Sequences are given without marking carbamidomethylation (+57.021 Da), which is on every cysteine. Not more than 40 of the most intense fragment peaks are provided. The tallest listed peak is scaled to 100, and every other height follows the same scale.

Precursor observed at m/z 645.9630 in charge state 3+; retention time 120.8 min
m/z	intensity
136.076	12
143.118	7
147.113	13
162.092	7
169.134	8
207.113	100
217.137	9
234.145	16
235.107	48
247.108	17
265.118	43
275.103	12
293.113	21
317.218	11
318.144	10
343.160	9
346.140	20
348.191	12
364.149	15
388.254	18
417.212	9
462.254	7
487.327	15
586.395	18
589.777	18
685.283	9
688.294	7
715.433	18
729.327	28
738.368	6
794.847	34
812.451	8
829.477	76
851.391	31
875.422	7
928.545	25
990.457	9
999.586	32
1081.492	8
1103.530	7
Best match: SFLMGCHLDHFEEVSK - firm
Formula: C85H126N22O26S2; Theoretical neutral mass: 1934.8655 Da; Explained intensity: 41%; Bonds covered: 10 of 15; From protein: DENN domain-containing protein 3 (DENND3, A2RUS2); Location: 263-278; Species: Homo sapiens; Neutral mass: 1934.867 Da
Fragment matches: y1 (147.113); y2 (234.145); y4 (462.254); y6 (738.368); y7 (875.422); y8 (990.457); y9 (1103.530); y12++ (729.327); y13++ (794.847); y14++ (851.391); b2 (235.107); b3 (348.191); a2 (207.113)

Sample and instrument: Organism of origin: Homo sapiens. Recorded for this sample: material: peripheral blood mononuclear cell nuclear extract; treatment: none (nuclear proteome); extract: nuclear extract, FASP digest; method: label-free, SAX fractionation; fraction: SAX pH 5. Fragmentation used: HCD.